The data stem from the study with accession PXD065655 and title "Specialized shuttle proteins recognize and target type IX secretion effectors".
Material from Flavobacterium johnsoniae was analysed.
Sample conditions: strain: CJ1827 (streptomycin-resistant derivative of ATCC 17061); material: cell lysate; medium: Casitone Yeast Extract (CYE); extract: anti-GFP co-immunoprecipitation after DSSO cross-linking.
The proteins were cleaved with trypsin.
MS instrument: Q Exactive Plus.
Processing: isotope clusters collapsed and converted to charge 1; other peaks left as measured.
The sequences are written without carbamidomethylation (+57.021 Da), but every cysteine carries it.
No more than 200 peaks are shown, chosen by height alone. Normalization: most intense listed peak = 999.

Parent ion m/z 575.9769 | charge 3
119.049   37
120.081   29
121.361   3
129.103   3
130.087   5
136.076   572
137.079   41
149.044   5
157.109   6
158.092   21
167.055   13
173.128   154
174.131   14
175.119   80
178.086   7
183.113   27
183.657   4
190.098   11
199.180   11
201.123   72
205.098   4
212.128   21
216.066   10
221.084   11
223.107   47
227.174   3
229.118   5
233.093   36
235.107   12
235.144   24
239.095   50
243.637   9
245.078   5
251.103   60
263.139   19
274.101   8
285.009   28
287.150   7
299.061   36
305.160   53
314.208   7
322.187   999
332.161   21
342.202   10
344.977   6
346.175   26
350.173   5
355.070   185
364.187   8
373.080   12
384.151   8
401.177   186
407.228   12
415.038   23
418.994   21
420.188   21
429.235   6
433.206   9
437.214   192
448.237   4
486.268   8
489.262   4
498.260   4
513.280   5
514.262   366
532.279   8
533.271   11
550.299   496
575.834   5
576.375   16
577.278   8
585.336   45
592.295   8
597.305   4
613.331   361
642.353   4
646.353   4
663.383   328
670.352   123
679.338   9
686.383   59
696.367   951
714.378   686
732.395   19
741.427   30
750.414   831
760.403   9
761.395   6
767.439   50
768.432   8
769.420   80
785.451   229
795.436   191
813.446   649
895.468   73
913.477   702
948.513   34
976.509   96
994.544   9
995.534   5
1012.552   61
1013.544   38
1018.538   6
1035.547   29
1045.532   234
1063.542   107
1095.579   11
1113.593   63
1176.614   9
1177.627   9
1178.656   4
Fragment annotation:
| m/z | ion |
|---|---|
| 120.081 | F immonium |
| 136.076 | Y immonium |
| 137.079 | Y immonium isotope |
| 157.109 | y1-H2O |
| 158.092 | y1-NH3 |
| 173.128 | int VT-CO |
| 174.131 | int VT-CO isotope |
| 175.119 | y1 |
| 183.113 | int VT-H2O |
| 199.180 | int IL-CO |
| 201.123 | int VT |
| 223.107 | int YS-CO |
| 227.174 | int IL |
| 229.118 | int DI |
| 233.093 | int YS-H2O |
| 235.144 | int VY-CO |
| 245.078 | int ED |
| 251.103 | int YS |
| 263.139 | int VY |
| 305.160 | y2-NH3 |
| 314.208 | int IVT |
| 322.187 | y2 |
| 332.161 | int VYS-H2O |
| 342.202 | int ILD |
| 346.175 | int TVY-H2O |
| 350.173 | int VYS |
| 364.187 | int TVY |
| 384.151 | b3-NH3 |
| 401.177 | b3 |
| 407.228 | b7^2+ |
| 420.188 | y3-NH3 |
| 429.235 | int DIVT |
| 437.214 | y3 |
| 448.237 | y7-H2O^2+ |
| 486.268 | a4 |
| 498.260 | y8-NH3^2+ |
| 514.262 | b4 |
| 532.279 | b9^2+ |
| 533.271 | y4-NH3 |
| 550.299 | y4 |
| 585.336 | a5 |
| 613.331 | b5 |
| 646.353 | y5-NH3 |
| 663.383 | y5 |
| 686.383 | a6 |
| 696.367 | b6-H2O |
| 714.378 | b6 |
| 750.414 | y6 |
| 785.451 | a7 |
| 795.436 | b7-H2O |
| 813.446 | b7 |
| 895.468 | y7-H2O |
| 913.477 | y7 |
| 948.513 | a8 |
| 976.509 | b8 |
| 994.544 | y8-H2O |
| 1012.552 | y8 |
| 1035.547 | a9 |
| 1045.532 | b9-H2O |
| 1063.542 | b9 |
| 1095.579 | y9-H2O |
| 1113.593 | y9 |
Putative peptide: REDIVTVYSILDFR (99%)
Mods: none | Error: -0.5 ppm | Explained intensity: 90% | Bond coverage: 11 of 13 | Observed mass: 1724.909 Da